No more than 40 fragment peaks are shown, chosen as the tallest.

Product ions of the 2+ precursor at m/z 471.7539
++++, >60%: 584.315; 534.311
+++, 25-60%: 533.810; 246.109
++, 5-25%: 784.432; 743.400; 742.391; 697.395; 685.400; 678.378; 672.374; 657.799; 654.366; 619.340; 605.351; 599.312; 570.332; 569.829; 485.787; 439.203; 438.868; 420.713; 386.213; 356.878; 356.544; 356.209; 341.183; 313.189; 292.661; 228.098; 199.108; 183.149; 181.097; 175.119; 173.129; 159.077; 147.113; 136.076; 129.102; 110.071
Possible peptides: {"TGSLPSQPR": "99%"}
PTMs: none; Mass error: +0.2 ppm; Explained intensity: 37%; Cleavages seen: 4 of 8; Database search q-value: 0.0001; Protein match: AHNAK nucleoprotein 2 (Ahnak2, A0A7N9VR94); Residues: 3075-3083; Precursor neutral mass: 941.493 Da; Residues whose order the peaks leave open: T1-G2, P5-P8
Identified fragments: 584.315 y5, 246.109 b3, 228.098 b3-H2O, 292.661 y5^2+, 159.077 b2, 175.119 y1, 784.432 y7, 341.183 b4-H2O, 697.395 y6

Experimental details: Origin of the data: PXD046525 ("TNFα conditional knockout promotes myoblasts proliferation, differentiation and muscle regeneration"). The sample was prepared from Mus musculus. Experimental condition: material: primary myoblasts; genotype: floxed control (Tnf flox); time: 2 days differentiation; extract: cytoplasmic protein fraction. The digest was prepared with trypsin. Which instrument and fragmentation? Orbitrap Exploris 480 and HCD.